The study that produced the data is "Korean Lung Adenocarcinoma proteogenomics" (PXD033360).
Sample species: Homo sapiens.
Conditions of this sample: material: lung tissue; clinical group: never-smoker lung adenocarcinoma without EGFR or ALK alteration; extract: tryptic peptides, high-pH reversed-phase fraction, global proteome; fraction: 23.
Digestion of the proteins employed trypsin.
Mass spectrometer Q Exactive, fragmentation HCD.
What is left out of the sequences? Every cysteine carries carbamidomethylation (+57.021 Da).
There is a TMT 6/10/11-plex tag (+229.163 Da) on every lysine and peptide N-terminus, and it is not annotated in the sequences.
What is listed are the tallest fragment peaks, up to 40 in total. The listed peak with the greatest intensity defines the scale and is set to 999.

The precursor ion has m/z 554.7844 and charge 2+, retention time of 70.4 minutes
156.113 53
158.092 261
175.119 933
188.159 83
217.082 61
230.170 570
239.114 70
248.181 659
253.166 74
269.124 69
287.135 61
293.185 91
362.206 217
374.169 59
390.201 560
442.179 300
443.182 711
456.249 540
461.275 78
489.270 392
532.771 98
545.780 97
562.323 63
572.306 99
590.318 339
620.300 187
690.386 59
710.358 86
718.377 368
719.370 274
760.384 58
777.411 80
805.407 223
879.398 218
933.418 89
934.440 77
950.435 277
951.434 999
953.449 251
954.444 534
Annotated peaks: 175.119 y1 +R, 620.300 y5, 719.370 y6 +V, 390.201 b1 +C, 489.270 b2 +V, 590.318 b3 +T, 718.377 b4 +Q, 805.407 b5 +S, 158.092 y1-NH3, 287.135 y2-NH3, 374.169 y3-NH3, 572.306 b3-H2O, 362.206 a1, 461.275 a2, 562.323 a3, 690.386 a4, 777.411 a5, 545.780 precursor-H2O 2+, 217.082 internal SE, 230.170 tag ion
Peptide call: CVTQSER (very high, 99%)
Chemical formula: C41[13C]4H78N13[15N]O16S | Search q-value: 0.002 | Organism: Homo sapiens | Order not shown by the fragments: none